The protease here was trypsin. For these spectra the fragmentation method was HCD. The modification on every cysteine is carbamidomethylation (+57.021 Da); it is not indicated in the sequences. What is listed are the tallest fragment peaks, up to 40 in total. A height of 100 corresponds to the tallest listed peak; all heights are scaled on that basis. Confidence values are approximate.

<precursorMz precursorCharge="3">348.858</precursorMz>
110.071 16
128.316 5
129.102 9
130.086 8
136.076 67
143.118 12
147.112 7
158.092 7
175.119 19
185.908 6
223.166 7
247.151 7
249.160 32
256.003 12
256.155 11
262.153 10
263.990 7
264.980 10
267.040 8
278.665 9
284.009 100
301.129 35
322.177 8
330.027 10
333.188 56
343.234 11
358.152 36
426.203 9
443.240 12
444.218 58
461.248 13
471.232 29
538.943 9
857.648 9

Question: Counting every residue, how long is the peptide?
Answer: It has 9 residues.

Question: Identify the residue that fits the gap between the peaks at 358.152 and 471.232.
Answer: Spacing 113.080 -> leucine or isoleucine (L/I), residue mass 113.084.

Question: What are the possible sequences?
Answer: YHGILQASR, 99%

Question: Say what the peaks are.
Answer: imm H = 110.071; imm Y = 136.076; y_1-NH3 = 158.092; y_1 = 175.119; y_2 = 262.153; y_5-H2O(2+) = 278.665; b_2 = 301.129; y_3 = 333.188; b_3 = 358.152; y_4-H2O = 443.240; y_4-NH3 = 444.218; y_4 = 461.248; b_4 = 471.232